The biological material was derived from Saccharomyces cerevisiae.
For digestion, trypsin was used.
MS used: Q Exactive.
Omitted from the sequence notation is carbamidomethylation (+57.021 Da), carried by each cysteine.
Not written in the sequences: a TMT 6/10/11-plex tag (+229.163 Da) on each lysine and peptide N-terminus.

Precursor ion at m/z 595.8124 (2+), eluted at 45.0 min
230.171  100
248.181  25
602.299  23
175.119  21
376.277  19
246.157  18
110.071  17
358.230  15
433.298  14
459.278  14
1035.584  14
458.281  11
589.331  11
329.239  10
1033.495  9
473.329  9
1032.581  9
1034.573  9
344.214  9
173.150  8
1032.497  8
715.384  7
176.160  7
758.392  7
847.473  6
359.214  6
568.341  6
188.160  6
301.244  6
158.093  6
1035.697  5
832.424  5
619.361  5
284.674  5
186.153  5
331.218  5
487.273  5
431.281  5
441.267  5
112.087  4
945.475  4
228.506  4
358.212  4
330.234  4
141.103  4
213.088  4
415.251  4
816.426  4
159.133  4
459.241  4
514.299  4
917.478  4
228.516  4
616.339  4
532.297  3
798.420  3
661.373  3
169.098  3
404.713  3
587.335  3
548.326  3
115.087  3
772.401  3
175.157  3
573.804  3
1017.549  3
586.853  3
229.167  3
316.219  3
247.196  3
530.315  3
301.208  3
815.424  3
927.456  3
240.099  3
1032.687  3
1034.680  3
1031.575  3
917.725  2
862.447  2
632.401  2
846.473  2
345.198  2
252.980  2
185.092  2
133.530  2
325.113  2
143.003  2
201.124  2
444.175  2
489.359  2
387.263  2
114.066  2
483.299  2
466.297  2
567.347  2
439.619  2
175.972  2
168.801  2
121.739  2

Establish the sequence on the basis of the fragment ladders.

Precursor m/z 595.8124 at 2+ works out to 1189.610 Da neutral mass.

Here is the y series, read from the C-terminus and starting from water plus a proton (19.018):
y1 175.119: +156.101 = R
y2 246.157: +71.038 = A
y ion 589.331: +343.174 = residues left unassigned
y ion 832.424: +243.093 = possibly D + Q, or E + N, or G + W
From the end of the y ladder to the whole peptide (MH+): 358.19 = E with the terminal +229.16

Beginning at a proton (1.007), read the b ions from the N-terminus:
b1 359.214: +358.207 = E with the terminal +229.16
b2 487.273: +128.059 = Q
b3 602.299: +115.026 = D
b4 715.384: +113.085 = L/I
b5 816.426: +101.042 = T
b6 945.475: +129.049 = E
The whole peptide (MH+ - H2O) lies 227.13 above the last b ion, matching possibly A + R, or L/I + N, or Q + V

Peptide match EQDITEAR; calc. mass 1189.614 Da. The steps do not tell L from I, so the letters chosen there are not shown by the ladders.

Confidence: 99%
Peak assignments:
ion	m/z
y1	175.12
y2	246.16
y5	589.33
y7	832.42
b1	359.21
b2	487.27
b3	602.30
b4	715.38
b5	816.43
b6	945.48
y1-NH3	158.09
b5-H2O	798.42
b6-H2O	927.46
a1	331.22
a2	459.28
a6	917.48
imm R-NH3	112.09
tag ion	230.17